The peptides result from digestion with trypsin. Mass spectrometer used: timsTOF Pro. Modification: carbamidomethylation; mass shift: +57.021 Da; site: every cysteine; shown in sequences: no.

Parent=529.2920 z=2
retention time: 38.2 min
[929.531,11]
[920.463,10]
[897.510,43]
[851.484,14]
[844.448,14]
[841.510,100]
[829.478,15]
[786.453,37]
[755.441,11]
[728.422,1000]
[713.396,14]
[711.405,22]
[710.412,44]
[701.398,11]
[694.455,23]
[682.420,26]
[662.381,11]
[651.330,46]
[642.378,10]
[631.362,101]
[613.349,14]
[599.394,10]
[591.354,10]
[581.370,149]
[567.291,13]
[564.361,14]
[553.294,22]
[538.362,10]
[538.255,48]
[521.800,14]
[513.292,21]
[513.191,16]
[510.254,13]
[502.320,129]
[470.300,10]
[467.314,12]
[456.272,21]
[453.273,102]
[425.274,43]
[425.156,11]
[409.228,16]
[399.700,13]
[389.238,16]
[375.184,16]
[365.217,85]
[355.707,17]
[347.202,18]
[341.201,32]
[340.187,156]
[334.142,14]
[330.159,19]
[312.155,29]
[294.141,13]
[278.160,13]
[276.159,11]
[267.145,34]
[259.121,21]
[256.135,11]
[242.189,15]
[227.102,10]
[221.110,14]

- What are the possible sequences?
  ESLPELLKE - 99%

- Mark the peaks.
  728.422,y6
340.187,internal LPE
581.370,internal PELLK
502.320,y4
453.273,internal LPEL
631.362,y5
841.510,y7
538.255,b5-H2O
651.330,b6-H2O
710.412,y6-H2O
312.155,b3-H2O
711.405,y6-NH3
355.707,y6-H2O²⁺
389.238,y3
613.349,y5-H2O
276.159,y2
227.102,internal PE

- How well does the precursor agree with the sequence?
  From the calculated m/z, 529.2924, an error of -0.8 ppm follows.